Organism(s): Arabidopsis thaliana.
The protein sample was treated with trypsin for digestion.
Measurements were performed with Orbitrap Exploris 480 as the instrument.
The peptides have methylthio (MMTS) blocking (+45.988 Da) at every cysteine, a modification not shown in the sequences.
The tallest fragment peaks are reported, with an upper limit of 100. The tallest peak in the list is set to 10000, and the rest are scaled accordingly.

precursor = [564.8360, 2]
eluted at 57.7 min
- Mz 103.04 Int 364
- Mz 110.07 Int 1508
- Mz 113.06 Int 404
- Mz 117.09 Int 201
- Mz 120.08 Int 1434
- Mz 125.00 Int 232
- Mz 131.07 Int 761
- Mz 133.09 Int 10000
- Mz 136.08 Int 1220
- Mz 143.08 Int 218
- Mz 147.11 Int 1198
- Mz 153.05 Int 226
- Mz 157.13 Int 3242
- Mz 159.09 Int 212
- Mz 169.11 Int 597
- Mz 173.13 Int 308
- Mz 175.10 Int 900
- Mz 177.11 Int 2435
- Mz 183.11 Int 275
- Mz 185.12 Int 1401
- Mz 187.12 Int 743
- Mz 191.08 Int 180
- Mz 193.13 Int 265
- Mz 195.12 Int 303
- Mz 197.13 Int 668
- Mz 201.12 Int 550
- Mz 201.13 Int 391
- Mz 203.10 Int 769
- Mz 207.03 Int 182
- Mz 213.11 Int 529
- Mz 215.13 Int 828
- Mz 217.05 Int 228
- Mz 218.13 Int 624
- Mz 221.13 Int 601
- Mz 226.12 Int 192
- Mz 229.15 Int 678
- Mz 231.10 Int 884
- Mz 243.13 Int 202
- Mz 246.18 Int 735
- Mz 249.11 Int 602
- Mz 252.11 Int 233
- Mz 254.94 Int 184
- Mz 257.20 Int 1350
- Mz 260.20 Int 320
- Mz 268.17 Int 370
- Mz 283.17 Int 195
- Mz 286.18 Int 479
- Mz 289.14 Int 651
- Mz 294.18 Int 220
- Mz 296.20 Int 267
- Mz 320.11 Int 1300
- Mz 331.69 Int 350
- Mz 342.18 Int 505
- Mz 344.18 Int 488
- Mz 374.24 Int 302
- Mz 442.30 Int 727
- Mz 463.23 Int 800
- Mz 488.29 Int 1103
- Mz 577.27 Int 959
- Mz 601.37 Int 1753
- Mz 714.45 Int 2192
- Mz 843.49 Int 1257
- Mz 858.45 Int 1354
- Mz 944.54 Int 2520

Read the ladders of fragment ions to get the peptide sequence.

Precursor at m/z 564.8360 and 2+, hence neutral mass 1127.657 Da.

y ions, from the C-terminus, starting at water plus a proton (19.018):
y1 147.11: +128.09 = K
y2 260.20: +113.09 = L/I
y3 374.24: +114.04 = N
y4 488.29: +114.05 = N
y5 601.37: +113.08 = L/I
y6 714.45: +113.08 = L/I
y7 843.49: +129.04 = E
y8 944.54: +101.05 = T
Subtract the last y ion from the whole peptide (MH+): 184.12 = possibly A + L/I (order not shown)

These singly charged ions give only part of the sequence: [184.12 Da]TELLNNLK. Each L may be isoleucine.

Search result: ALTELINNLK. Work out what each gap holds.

AL accounts for the 184.12 gap (calc. 184.121).
Total: 1127.655 Da calculated, 1127.657 Da from the precursor.

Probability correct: 0.99
Labelled peaks: a2+ 157.13, y8+ 944.54, y6+ 714.45, y5+ 601.37, y7+ 843.49, y1+ 147.11, y4+ 488.29, int(INN) 342.18, int(LTE) 344.18, b3+ 286.18, b3-H2O+ 268.17, y2+ 260.20, y3+ 374.24